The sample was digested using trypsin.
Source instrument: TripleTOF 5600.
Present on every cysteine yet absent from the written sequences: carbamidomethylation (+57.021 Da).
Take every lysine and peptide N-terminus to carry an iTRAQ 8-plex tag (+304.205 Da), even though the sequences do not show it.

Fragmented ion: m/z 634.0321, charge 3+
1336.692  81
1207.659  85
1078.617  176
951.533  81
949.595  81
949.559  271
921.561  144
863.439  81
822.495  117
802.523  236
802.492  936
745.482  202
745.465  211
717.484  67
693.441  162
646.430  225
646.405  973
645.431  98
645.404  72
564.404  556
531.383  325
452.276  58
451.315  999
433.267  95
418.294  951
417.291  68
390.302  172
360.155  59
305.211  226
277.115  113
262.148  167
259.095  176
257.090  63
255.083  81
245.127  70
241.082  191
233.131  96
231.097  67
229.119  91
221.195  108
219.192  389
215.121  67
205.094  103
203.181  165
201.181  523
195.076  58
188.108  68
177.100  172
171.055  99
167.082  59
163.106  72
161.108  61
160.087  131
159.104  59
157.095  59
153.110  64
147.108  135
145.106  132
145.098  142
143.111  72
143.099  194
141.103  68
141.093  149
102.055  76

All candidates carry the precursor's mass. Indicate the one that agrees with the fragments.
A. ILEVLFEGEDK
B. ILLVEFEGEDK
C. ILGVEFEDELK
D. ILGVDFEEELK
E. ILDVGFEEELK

E fits best.

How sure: high, 99%
Fragment matches:
- y1, 451.32
- y2, 564.40
- y3, 693.44
- y4, 822.50
- y5, 951.53
- b1, 418.29
- b2, 531.38
- b3, 646.41
- b4, 745.48
- b5, 802.49
- b6, 949.56
- b7, 1078.62
- b8, 1207.66
- b9, 1336.69
- a1, 390.30
- a4, 717.48
- int. LD, 229.12
- int. EE-CO, 231.10
- int. EE-H2O, 241.08
- int. EE, 259.10
- Imm-E, 102.06
- whole tag, 305.21